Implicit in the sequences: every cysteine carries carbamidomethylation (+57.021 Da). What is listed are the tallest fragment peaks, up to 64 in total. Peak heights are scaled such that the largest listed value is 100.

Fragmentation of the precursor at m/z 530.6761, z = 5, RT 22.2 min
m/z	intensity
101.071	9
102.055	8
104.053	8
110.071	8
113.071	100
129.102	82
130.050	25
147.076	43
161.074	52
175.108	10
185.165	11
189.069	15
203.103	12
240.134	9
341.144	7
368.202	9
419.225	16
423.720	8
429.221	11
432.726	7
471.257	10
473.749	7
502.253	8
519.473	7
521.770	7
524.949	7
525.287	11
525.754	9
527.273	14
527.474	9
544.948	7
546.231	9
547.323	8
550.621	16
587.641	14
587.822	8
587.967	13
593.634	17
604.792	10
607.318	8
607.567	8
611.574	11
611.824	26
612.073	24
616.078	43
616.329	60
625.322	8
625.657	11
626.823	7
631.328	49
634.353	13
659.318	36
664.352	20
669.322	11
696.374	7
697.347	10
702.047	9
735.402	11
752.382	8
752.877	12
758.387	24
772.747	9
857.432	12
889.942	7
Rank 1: GMNDKIVIEKQGKGTADETSKSGKQ
Estimated confidence: 99%
Chemical formula: C109H189N33O41S; Mass error: +0.1 ppm; Intensity explained: 46%; Backbone bonds with an ion: 15 of 24; Protein's organism: Homo sapiens; Neutral mass: 2648.344 Da; Residues whose order the peaks leave open: G1-M2, N3-K5, K10-Q11, G12-K13, G14-T15, A16-D17, S22-K24
Ions assigned: {"147.076": "y1", "419.225": "y4", "547.323": "y5", "634.353": "y6", "735.402": "y7", "368.202": "y7^2", "432.726": "y8^2", "525.754": "y10^2", "604.792": "y12^2", "697.347": "y14^2", "550.621": "y16^3", "889.942": "y17^2", "593.634": "y17^3", "631.328": "y18^3", "664.352": "y19^3", "702.047": "y20^3", "189.069": "b2", "546.231": "b5", "659.318": "b6", "758.387": "b7", "130.050": "y1-NH3", "423.720": "y8-H2O^2", "752.382": "y15-H2O^2", "161.074": "a2", "527.273": "prec-NH3^5", "471.257": "int(NDKI)", "101.071": "immonium Q", "102.055": "immonium E", "104.053": "immonium M", "527.474": "prec-NH3^5 13C", "752.877": "y15-H2O^2 13C"}

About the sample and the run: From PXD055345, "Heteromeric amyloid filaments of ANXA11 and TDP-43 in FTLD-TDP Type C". Species sampled: Homo sapiens. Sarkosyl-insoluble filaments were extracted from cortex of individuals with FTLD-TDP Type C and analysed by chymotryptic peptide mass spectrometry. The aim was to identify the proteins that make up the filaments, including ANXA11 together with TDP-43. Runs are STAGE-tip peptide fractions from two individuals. Sample conditions: material: prefrontal cortex, sarkosyl-insoluble filament extract; clinical group: FTLD-TDP type C; extract: sarkosyl-insoluble, chymotrypsin digest; fraction: 2. Digestion enzyme: chymotrypsin. Run on Q Exactive Plus, fragmented with HCD.